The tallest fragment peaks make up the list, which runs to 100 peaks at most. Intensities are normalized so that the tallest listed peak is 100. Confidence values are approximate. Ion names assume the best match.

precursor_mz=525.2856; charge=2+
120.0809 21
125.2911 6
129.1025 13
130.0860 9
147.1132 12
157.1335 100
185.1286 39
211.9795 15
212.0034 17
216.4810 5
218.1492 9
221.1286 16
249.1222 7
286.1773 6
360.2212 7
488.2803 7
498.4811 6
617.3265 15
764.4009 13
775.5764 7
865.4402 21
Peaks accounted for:
ion	m/z
y1 +K	147.11
y2 +A	218.15
y4 +AA	360.22
y5 +Q	488.28
y6 +E	617.33
y7 +F	764.40
y8 +T	865.44
b2 +AL	185.13
b3 +T	286.18
y1-H2O	129.10
y1-NH3	130.09
a2	157.13
internal-TF-CO	221.13
internal-TF	249.12
imm(F)	120.08
Best hit: ALTFEQAAAK
Confidence: 0.99
Formula: C47H76N12O15 | Theoretical neutral mass: 1048.5553 Da | Precursor mass error: +1.3 ppm | Intensity explained: 84% | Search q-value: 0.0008 | From protein: Pyruvate carboxylase (pyc, Q9KWU4) | Position in protein: 404-413 | Measured neutral mass: 1048.557 Da | Termini: one end was not made by the enzyme

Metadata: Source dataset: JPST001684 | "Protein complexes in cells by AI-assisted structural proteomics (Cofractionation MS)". The sample analysed here came from Bacillus subtilis subsp. subtilis str. 168. Digestion of the proteins employed trypsin. Instrument: Q Exactive.